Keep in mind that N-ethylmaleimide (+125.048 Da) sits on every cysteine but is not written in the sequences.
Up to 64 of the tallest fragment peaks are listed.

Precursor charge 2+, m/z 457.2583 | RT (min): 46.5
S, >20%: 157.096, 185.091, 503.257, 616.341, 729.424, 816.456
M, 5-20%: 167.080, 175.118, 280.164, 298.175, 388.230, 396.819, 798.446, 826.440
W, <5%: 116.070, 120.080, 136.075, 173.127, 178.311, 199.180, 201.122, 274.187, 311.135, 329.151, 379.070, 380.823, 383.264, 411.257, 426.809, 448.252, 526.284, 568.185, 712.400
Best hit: PSLLDNVR 0.99
Monoisotopic mass: 912.5029 Da; Precursor error: -0.9 ppm; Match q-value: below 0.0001; Termini: one end was not made by the enzyme
Explained peaks: 175.118 -> y1 +R, 274.187 -> y2 +V, 388.230 -> y3 +N, 503.257 -> y4 +D, 616.341 -> y5 +L, 729.424 -> y6 +L, 816.456 -> y7 +S, 185.091 -> b2 +PS, 298.175 -> b3 +L, 411.257 -> b4 +L, 526.284 -> b5 +D, 712.400 -> y6-NH3, 798.446 -> y7-H2O, 167.080 -> b2-H2O, 280.164 -> b3-H2O, 157.096 -> a2, 383.264 -> a4, 448.252 -> parent-H2O^2, 173.127 -> int(SL-CO), 201.122 -> int(SL)

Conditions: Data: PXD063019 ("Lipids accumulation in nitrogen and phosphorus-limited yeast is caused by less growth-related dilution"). Organisms in this study: Yarrowia lipolytica and Rhodotorula toruloides. The sample: strain: IFO0880; material: cells; method: label-free data-dependent acquisition, Orbitrap Fusion Lumos. Digestion enzyme: trypsin. Fragmentation = HCD.